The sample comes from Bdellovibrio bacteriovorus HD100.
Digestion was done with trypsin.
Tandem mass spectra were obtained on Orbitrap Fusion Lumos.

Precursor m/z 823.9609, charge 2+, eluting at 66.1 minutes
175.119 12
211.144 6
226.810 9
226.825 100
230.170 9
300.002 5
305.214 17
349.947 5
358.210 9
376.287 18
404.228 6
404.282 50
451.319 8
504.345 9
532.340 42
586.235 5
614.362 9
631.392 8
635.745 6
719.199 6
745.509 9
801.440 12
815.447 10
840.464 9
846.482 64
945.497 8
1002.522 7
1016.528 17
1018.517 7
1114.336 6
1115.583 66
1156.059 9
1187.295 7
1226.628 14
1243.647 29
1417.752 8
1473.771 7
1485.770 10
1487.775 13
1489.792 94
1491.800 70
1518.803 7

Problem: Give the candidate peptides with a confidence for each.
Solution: [TMTpro]-VQPGDSGAPLFVR
Reliability: 99%

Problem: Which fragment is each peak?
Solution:
| m/z | ion |
|---|---|
| 175.119 | y(1) |
| 211.144 | internal-PL |
| 305.214 | tag ion |
| 358.210 | internal-PLF |
| 376.287 | a(1) |
| 404.228 | y(3)-17 |
| 404.282 | b(1) |
| 504.345 | a(2) |
| 532.340 | b(2) |
| 614.362 | y(5)-17 |
| 631.392 | y(5) |
| 801.440 | b(5) |
| 815.447 | precursor-17^2+ |
| 846.482 | y(8) |
| 945.497 | b(7) |
| 1016.528 | b(8) |
| 1115.583 | y(11) |
| 1243.647 | y(12) |

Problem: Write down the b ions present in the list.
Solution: b1, b2, b5, b7 and b8.

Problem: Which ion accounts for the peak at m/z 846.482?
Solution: m/z 846.482: y(8), the last 8 residues (SGAPLFVR), charge 1+.

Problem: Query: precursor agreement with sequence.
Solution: The m/z calculates to 823.9629, so the error is -2.4 ppm.